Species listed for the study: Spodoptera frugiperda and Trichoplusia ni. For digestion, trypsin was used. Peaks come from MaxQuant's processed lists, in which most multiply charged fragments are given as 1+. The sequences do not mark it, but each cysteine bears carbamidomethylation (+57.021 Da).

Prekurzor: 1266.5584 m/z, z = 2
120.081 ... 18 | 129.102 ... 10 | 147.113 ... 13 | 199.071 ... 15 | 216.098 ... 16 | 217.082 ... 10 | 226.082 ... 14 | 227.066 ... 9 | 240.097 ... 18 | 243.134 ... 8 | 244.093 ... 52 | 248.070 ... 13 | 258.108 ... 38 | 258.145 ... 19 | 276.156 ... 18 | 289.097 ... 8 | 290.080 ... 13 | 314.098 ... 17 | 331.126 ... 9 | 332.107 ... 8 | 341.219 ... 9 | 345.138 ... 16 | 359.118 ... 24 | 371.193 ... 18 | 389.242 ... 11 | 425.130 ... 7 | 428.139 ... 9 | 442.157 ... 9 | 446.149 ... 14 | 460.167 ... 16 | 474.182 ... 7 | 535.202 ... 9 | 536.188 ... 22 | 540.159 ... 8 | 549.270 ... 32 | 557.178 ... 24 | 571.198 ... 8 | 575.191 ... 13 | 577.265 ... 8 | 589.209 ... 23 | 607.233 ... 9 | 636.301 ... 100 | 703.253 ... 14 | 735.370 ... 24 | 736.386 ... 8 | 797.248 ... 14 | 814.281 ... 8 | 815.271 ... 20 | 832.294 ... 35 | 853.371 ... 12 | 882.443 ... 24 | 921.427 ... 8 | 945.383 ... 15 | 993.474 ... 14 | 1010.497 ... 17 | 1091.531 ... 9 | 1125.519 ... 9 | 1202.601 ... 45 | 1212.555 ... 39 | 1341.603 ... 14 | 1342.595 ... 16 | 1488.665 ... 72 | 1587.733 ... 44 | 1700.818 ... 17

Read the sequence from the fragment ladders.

The 2+ precursor ion, m/z 1266.5584, has neutral mass 2531.102 Da.

The y ladder begins at 19.018 (water plus a proton) and is read from the C-terminus:
y1 147.113: +128.095 = K
y2 276.156: +129.043 = E
y3 389.242: +113.086 = L/I
y4 549.270: +160.028 = C(+57.02)
y5 636.301: +87.031 = S
y6 735.370: +99.069 = V
y7 882.443: +147.073 = F
y8 1010.497: +128.054 = Q
y9 1125.519: +115.022 = D
y10 1212.555: +87.036 = S
y11 1341.603: +129.048 = E
y12 1488.665: +147.062 = F
y13 1587.733: +99.068 = V
y14 1700.818: +113.085 = L/I
Delta (MH+ - last y): 831.29 = unidentified residues

b series read N-terminus first; origin at a proton (1.007):
b2 244.093: +243.086 = possibly D + Q, or E + N, or G + W
b3 359.118: +115.025 = D
b4 446.149: +87.031 = S
b5 575.191: +129.042 = E
b6 703.253: +128.062 = Q
b7 832.294: +129.041 = E
b8 945.383: +113.089 = L/I

From these steps alone: (243.086 Da)DSEQELVFESDQFVSCLEK. L = Leu or Ile.

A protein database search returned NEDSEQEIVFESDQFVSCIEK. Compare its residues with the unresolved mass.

NE accounts for the 243.086 gap (calc. 243.086).
Its calculated mass is 2531.101 Da, and the precursor gives 2531.102.

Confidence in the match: 0.99
Peak annotations: 120.081 (Imm-F); 129.102 (y1-H2O); 147.113 (y1); 199.071 (internal SE-H2O); 216.098 (a2); 217.082 (internal SE); 226.082 (b2-H2O); 227.066 (b2-NH3); 240.097 (internal EQ-H2O); 243.134 (internal EI); 244.093 (b2); 248.070 (internal SC); 258.108 (internal EQ); 258.145 (y2-H2O); 276.156 (y2); 314.098 (internal EDS-H2O); 331.126 (a3); 332.107 (internal EDS); 345.138 (internal SEQ); 359.118 (b3); 371.193 (internal QEI); 389.242 (y3); 428.139 (b4-H2O); 446.149 (b4); 460.167 (internal DSEQ); 474.182 (internal SEQE); 549.270 (y4); 557.178 (b5-H2O); 575.191 (b5); 636.301 (y5); 703.253 (b6); 735.370 (y6); 814.281 (b7-H2O); 815.271 (b7-NH3); 832.294 (b7); 882.443 (y7); 945.383 (b8); 993.474 (y8-NH3); 1010.497 (y8); 1125.519 (y9); 1212.555 (y10); 1341.603 (y11); 1342.595 (y11 iso1); 1488.665 (y12); 1587.733 (y13); 1700.818 (y14)